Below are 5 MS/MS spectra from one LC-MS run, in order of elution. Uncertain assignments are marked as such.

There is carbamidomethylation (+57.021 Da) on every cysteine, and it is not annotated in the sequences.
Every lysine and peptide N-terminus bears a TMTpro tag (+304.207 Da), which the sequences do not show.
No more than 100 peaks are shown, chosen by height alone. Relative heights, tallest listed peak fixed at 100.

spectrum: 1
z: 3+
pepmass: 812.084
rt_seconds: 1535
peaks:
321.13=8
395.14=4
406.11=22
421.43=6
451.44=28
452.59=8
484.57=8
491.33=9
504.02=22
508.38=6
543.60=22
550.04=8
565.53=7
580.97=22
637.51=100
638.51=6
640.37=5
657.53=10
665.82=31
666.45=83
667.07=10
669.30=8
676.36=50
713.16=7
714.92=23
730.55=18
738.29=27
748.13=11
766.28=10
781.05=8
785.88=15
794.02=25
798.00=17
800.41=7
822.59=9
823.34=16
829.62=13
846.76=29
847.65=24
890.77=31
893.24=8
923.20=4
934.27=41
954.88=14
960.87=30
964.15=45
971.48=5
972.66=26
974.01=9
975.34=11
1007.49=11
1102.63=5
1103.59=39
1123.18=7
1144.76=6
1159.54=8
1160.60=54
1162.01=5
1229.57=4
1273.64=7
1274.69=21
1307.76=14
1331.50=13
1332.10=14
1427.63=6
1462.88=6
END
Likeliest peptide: GEP[Oxidation]GSVGAQGPP[Oxidation]GPSGEEGK
Certainty: 0.65
Next best: GEP[Oxidation]GSVGAQGP[Oxidation]PGPSGEEGK (0.10)
Explained peaks (first sequence): 451.44 = y1+, 452.59 = y1+ iso1, 491.33 = b2+, 508.38 = y2+, 580.97 = b10++, 637.51 = y3+, 638.51 = y3+ iso1, 657.53 = y11-H2O++, 666.45 = y11++, 730.55 = y12++, 766.28 = y4+ or y13++, 823.34 = y5+, 890.77 = b17-H2O++, 954.88 = b18-H2O++, 964.15 = b18++, 972.66 = y18++, 975.34 = b8+, 1007.49 = y7+, 1103.59 = b9+, 1159.54 = y9-H2O+, 1160.60 = b10+, 1274.69 = y10+, 1427.63 = b13+

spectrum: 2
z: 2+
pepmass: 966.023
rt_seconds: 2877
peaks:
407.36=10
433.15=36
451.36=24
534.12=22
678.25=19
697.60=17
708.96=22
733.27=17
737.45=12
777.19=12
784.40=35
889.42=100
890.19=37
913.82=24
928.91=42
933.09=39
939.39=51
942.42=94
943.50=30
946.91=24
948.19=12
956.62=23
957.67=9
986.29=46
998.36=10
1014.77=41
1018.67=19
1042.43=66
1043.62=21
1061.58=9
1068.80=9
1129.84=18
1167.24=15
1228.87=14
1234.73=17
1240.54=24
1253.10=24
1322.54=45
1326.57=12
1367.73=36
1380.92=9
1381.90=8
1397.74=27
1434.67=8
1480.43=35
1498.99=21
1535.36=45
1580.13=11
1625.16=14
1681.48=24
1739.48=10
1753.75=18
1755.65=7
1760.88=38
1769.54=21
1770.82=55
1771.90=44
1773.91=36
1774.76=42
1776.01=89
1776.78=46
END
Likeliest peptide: QTYST[Formyl]EPNNLK
Certainty: 0.85
Next best: QTYS[Formyl]TEPNNLK (0.05)
Explained peaks (first sequence): 433.15 = b1+, 451.36 = y1+, 534.12 = b2+, 678.25 = y3+, 784.40 = b4+, 889.42 = y5+, 1018.67 = y6+, 1042.43 = b6+, 1043.62 = b6+ iso1, 1234.73 = y8+, 1367.73 = b9+, 1397.74 = y9+, 1480.43 = b10+

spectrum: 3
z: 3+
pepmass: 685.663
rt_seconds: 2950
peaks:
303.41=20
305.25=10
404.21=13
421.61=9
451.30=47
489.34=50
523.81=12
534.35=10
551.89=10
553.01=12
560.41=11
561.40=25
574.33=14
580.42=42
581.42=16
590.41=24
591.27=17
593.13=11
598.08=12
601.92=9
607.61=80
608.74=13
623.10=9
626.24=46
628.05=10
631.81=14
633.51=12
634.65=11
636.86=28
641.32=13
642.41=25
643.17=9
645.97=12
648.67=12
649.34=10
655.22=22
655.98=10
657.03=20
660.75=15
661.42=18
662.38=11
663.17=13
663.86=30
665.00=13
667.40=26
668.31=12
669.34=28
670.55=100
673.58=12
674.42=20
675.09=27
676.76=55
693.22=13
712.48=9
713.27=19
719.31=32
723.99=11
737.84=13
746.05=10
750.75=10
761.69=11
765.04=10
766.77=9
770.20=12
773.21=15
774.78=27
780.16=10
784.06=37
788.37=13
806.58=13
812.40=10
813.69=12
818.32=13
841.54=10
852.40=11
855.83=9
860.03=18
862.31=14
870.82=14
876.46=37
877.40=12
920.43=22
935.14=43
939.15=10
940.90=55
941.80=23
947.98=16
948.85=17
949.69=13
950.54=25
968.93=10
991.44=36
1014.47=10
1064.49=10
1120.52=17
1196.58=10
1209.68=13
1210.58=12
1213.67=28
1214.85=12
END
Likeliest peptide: VSVESEES[Formyl]YSHWQR
Certainty: 0.85
Explained peaks: 404.21 = b1+, 489.34 = y3+, 590.41 = b3+ or b8++, 626.24 = y4+, 713.27 = y5+, 719.31 = b4+, 784.06 = b11++, 806.58 = b5+, 876.46 = y6+, 877.40 = y6+ iso1, 940.90 = b13++, 991.44 = y7+, 1064.49 = b7+, 1120.52 = y8+

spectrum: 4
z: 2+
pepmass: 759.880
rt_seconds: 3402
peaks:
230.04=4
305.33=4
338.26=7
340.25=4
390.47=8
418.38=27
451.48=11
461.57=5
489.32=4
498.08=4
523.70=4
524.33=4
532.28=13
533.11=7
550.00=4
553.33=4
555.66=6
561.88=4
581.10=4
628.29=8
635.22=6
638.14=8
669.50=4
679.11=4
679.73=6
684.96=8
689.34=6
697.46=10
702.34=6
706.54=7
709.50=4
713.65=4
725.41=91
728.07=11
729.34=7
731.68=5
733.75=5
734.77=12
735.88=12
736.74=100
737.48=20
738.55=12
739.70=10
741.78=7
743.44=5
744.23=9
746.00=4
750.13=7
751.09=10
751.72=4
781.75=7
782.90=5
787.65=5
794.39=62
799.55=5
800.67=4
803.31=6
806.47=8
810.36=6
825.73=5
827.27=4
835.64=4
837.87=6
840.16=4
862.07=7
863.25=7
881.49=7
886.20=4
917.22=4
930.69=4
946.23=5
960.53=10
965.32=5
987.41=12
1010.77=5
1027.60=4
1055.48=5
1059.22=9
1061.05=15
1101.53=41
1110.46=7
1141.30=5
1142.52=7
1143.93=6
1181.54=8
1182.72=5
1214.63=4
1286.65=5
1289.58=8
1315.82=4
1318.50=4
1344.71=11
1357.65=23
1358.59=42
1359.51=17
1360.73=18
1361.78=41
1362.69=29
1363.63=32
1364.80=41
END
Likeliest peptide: INFDSNS[Formyl]AYR
Certainty: 0.90
Explained peaks: 338.26 = y2+, 390.47 = a1+, 418.38 = b1+, 524.33 = y4+, 532.28 = b2+, 725.41 = y6+, 751.09 = precursor-H2O++, 794.39 = b4+, 881.49 = b5+, 987.41 = y8+, 1101.53 = y9+, 1181.54 = b8+, 1182.72 = b8+ iso1, 1344.71 = b9+

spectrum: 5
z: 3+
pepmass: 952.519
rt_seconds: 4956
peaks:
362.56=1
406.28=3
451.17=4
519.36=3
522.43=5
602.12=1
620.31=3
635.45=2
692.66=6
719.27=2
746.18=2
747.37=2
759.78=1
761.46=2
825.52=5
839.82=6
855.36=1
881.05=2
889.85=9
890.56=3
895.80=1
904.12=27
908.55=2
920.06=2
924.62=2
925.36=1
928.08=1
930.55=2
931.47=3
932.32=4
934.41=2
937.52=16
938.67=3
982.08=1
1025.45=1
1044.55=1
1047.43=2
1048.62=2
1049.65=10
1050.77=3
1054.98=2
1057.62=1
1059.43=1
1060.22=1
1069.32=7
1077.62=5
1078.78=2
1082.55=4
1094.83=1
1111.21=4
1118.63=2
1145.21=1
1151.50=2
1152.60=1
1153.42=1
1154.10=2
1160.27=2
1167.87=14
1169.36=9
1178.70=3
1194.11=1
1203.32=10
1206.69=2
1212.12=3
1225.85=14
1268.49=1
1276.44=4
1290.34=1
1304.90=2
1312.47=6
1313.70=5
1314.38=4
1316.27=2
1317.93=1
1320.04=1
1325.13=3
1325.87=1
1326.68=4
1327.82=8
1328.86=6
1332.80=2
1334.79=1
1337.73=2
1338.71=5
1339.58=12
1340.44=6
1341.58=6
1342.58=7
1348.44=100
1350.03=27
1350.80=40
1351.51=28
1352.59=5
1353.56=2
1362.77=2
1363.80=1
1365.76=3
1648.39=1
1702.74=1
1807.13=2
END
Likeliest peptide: TITVSQDEGVRPS[Formyl]TTMQGLAK
Certainty: 0.45
Next best: TITVS[Formyl]QDEGVRPSTTMQGLAK (0.15); TITVSQDEGVRPSTT[Formyl]MQGLAK (0.10); TITVSQDEGVRPST[Formyl]TMQGLAK (0.10)
Explained peaks (first sequence): 406.28 = b1+, 519.36 = b2+, 522.43 = y2+, 620.31 = b3+, 692.66 = y4+, 761.46 = y11++, 839.82 = y13++, 904.12 = y14++, 1049.65 = b7+, 1050.77 = b7+ iso1, 1069.32 = y17++, 1082.55 = b17++, 1111.21 = b18++, 1167.87 = b19++, 1169.36 = y19++, 1178.70 = b8+, 1203.32 = b20++, 1225.85 = y20++, 1365.76 = y10+

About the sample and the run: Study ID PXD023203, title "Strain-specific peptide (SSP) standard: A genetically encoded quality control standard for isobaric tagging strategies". Species: Mus musculus. Sample conditions: material: liver; mixed channels: liver from 8 mouse strains (129S1/SvImJ, A/J, C57BL/6J, CAST/EiJ, NOD/ShiLtJ, NZO/HlLtJ, PWK/PhJ, WSB/EiJ). The enzyme used for digestion was trypsin. Spectra from Orbitrap Eclipse, fragmentation method CID. Fragment m/z values are accurate only to about 0.5.